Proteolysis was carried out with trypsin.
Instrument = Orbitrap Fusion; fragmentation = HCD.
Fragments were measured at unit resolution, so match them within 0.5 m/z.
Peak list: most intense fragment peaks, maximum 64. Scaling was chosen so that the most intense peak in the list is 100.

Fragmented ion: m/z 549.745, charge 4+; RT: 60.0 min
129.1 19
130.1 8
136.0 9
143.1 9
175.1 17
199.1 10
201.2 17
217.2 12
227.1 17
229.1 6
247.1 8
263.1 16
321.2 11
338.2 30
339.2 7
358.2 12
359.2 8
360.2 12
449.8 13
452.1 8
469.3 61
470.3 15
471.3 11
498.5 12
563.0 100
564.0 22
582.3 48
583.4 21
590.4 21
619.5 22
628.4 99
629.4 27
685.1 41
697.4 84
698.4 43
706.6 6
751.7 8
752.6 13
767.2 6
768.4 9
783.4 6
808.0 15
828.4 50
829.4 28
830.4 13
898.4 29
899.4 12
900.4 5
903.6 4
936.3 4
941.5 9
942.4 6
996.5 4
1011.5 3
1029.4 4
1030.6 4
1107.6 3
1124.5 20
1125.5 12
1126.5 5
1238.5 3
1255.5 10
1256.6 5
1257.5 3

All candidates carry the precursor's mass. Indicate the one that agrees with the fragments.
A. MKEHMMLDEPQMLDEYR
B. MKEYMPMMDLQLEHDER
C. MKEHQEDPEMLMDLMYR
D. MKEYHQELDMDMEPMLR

C fits best. A count of matched b and y ions gives 9 for A, 4 for B, 19 for C and 2 for D.

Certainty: confident, 99%
Annotated peaks:
mz,ion
563.0,b9++
628.4,b10++
697.4,y5
469.3,y3
828.4,y6
582.3,y4
698.4,y5 isotope
685.1,b11++
338.2,y2
898.4,b7
829.4,y6 isotope
619.5,b10-H2O++
583.4,y4 isotope
1124.5,b9
175.1,y1
470.3,y3 isotope
808.0,b13++
449.8,b7++
498.5,b8++
899.4,b7 isotope
1125.5,b9 isotope
321.2,y2-NH3
1255.5,b10
136.0,Y immonium
941.5,y7
942.4,y7 isotope
783.4,b6
1256.6,b10 isotope
1011.5,b16++
1238.5,b10-NH3